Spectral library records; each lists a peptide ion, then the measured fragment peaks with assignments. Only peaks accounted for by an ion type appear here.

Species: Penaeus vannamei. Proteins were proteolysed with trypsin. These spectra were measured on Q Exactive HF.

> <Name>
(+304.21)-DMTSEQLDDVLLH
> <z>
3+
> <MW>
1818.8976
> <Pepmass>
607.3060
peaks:
101.07 177 Q immonium
102.06 253 E immonium
104.05 155 M immonium
110.07 331 H immonium
156.08 999 y1
171.08 103 internal TS-18
189.09 110 internal TS
199.07 165 internal SE-18
217.08 163 internal SE
251.15 63 y2-18
269.16 448 y2
305.21 87 cleaved tag
328.19 55 internal DVL
330.13 293 internal DDV
344.14 84 internal LDD
382.24 185 y3
420.24 894 b1
443.21 244 internal LDDV
481.31 75 y4
523.28 82 a2
551.28 444 b2
596.34 81 y5
624.33 47 a3
634.32 229 b3-18
652.33 259 b3
711.36 239 y6
721.35 292 b4-18
739.36 210 b4
824.45 132 y7
840.40 54 a5
850.39 63 b5-18
868.40 172 b5
935.49 63 y8-17
996.45 192 b6
Match confidence: 99%

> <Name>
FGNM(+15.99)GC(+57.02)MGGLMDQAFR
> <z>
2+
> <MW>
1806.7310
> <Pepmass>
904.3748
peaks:
133.04 139 C(cam) immonium
158.09 125 y1-17
175.12 999 y1
205.10 208 b2
319.14 449 b3
322.19 152 y2
365.09 125 internal M(+15.99)GC(+57.02)
393.22 132 y3
459.20 115 b5-64
466.17 114 b4
521.28 826 y4
636.31 295 y5
767.35 291 y6
937.45 284 y8
994.48 894 y9
1125.52 575 y10
1285.55 185 y11
1342.57 386 y12
Match confidence: 99%